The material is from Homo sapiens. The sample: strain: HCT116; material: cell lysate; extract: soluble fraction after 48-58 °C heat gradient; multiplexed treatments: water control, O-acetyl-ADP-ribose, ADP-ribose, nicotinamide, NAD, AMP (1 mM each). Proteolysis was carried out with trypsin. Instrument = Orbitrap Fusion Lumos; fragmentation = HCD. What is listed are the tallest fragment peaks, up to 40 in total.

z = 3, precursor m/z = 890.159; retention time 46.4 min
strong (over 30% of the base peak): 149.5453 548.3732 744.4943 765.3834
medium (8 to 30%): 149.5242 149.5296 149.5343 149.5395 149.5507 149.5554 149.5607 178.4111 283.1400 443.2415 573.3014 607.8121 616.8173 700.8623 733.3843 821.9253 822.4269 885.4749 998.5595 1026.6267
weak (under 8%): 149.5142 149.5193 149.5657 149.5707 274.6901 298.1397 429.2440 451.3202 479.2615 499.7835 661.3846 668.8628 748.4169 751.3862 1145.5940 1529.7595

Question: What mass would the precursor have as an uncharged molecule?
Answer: In daltons, 2667.455, from (m/z − 1.00728) × 3.

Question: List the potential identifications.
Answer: [TMTpro]-NLESHLM[Oxidation]SPAEIPGQPVPK[TMTpro]
Reliability: secure

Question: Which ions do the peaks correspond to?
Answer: y2++ 274.6901 | int PGQ 283.1400 | int PAE 298.1397 | b5++ 443.2415 | y1 451.3202 | int PGQPV 479.2615 | b6++ 499.7835 | y2 548.3732 | b7++ 573.3014 | b8-H2O++ 607.8121 | b8++ 616.8173 | b3 661.3846 | b10++ 700.8623 | y4 744.4943 | b4 748.4169 | b11++ 765.3834 | b12++ 821.9253 | b12++ 13C 822.4269 | b5 885.4749 | b6 998.5595 | y7 1026.6267 | b7 1145.5940 | b11 1529.7595

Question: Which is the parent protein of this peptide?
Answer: Eukaryotic translation initiation factor 4E transporter (EIF4ENIF1, Q9NRA8), residues 506 to 524.